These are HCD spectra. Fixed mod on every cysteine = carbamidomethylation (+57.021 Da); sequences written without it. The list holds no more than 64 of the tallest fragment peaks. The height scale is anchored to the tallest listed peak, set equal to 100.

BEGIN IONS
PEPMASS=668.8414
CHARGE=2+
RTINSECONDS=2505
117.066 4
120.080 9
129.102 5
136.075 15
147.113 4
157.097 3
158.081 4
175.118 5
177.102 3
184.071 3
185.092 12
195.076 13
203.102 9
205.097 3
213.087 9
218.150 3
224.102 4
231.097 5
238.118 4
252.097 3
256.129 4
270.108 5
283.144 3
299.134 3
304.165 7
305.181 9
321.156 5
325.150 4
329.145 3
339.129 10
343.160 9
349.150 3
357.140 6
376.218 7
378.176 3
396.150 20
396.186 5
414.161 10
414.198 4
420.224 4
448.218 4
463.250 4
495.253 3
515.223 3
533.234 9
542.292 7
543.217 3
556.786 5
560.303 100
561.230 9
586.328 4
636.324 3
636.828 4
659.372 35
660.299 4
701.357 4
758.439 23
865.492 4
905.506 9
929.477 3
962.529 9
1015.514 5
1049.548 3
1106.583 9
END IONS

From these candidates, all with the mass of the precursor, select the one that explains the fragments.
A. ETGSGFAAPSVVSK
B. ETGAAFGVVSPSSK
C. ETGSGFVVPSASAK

Answer C: ETGSGFVVPSASAK.

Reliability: 0.99
Annotated peaks:
y1 147.11
y2 218.15
y3 305.18
y4 376.22
y5 463.25
y6 560.30
y7 659.37
y8 758.44
y9 905.51
y10 962.53
y12 1106.58
b2 231.10
y1-H2O 129.10
y6-H2O 542.29
b2-H2O 213.09
b3-H2O 270.11
b4-H2O 357.14
b5-H2O 414.16
b6-H2O 561.23
b7-H2O 660.30
a2 203.10
int PS-CO 157.10
int GF-CO 177.10
int PS 185.09
int GF 205.10
int PSA-H2O 238.12
int PSA 256.13
int GFV 304.17
int PSAS 343.16
int GSGF 349.15
int PSASA 414.20
Imm-F 120.08